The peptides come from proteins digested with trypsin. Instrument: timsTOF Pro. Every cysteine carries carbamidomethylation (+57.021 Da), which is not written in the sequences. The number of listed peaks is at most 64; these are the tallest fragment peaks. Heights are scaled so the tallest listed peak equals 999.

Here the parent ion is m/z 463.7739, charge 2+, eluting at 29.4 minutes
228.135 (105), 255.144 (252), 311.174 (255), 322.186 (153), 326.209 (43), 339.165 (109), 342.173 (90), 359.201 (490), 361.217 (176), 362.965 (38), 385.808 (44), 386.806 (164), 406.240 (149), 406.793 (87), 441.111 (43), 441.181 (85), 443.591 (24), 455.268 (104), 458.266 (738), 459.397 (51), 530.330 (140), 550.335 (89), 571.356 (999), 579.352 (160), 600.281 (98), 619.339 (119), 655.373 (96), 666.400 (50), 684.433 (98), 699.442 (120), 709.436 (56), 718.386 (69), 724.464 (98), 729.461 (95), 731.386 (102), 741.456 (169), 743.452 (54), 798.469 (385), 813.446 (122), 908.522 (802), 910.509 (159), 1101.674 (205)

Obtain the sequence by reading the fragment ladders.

For precursor m/z 463.7739 and charge 2+: neutral mass 925.533 Da.

y series, read from the C-terminus, starting from water plus a proton (19.018):
y(n) 359.201: +340.183 = a gap (residues unknown)
y(n) 458.266: +99.065 = V
y(n) 571.356: +113.090 = L/I
y(n) 684.433: +113.077 = L/I
y(n) 741.456: +57.023 = G
y(n) 798.469: +57.013 = G
Mass difference, last y ion to MH+: 128.07 = Q

Result: QGGLLV[340.183 Da], incomplete where a mass is shown. Read L as L or I.

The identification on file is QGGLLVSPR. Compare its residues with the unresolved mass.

Gap 340.183 -> SPR (340.186)
The peptide's calculated mass is 925.535 Da.

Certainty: 99%
Marked peaks:
y3+	359.201
y4+	458.266
y5+	571.356
y6+	684.433
y7+	741.456
y8+	798.469
b7+	655.373
y2-NH3+	255.144
y3-NH3+	342.173
b4-NH3+	339.165
b6-H2O+	550.335